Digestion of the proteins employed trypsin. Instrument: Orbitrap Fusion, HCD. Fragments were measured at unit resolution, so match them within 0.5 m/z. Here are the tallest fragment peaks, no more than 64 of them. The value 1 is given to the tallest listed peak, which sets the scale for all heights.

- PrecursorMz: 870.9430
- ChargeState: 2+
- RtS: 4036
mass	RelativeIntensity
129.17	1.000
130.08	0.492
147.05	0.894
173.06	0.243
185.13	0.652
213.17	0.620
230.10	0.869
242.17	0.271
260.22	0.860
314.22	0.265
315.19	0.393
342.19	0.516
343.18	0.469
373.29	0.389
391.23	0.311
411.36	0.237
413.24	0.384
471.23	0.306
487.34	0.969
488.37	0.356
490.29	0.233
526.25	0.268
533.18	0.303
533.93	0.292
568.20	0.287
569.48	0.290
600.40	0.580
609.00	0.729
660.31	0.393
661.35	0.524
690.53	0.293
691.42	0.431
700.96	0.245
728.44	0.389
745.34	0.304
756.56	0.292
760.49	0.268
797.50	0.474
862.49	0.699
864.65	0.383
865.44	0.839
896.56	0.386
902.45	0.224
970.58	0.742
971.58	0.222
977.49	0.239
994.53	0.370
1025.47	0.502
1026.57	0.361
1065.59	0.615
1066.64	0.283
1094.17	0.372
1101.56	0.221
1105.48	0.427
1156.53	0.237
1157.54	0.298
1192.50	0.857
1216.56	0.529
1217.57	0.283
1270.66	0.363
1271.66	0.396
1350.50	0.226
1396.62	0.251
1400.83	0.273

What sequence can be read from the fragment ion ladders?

The 2+ precursor at m/z 870.9430 corresponds to a neutral mass of 1739.871 Da.

Here is the y series, read from the C-terminus and starting from water plus a proton (19.018):
y1 147.05: +128.03 = K/Q
y2 260.22: +113.17 = L/I
y3 391.23: +131.01 = M
y4 490.29: +99.06 = V
y6 660.31: +170.02 = possibly A + V, or G + L/I
y7 797.50: +137.19 = H
y8 896.56: +99.06 = V
y9 1025.47: +128.91 = E
y10 1156.53: +131.06 = M
y11 1270.66: +114.13 = N
End of the y ladder to MH+: 470.22 = an open gap

b series, read from the N-terminus, beginning at a proton (1.007):
b2 173.06: +172.05 = possibly A + T, or D + G
b3 230.10: +57.04 = G
b5 471.23: +241.13 = possibly K/Q + L/I

Result: <gap 172.05>G<gap 241.13>NMEVH<gap 170.02>VML(K/Q), incomplete where a mass is shown. Any L could be I.

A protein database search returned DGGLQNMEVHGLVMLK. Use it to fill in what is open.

172.05 = DG (calculated 172.048)
241.13 = LQ (calculated 241.143)
170.02 = GL (calculated 170.106)
Whole peptide: calculated 1739.870 Da, measured 1739.871.

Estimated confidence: confident, 99%
Ion assignments: 129.17 y1-H2O; 147.05 y1; 173.06 b2; 230.10 b3; 242.17 y2-H2O; 260.22 y2; 315.19 a4; 373.29 y3-H2O; 391.23 y3; 471.23 b5; 490.29 y4; 568.20 b6-NH3; 660.31 y6; 756.56 y13²⁺; 797.50 y7; 896.56 y8; 1025.47 y9; 1026.57 y9 isotope; 1156.53 y10; 1270.66 y11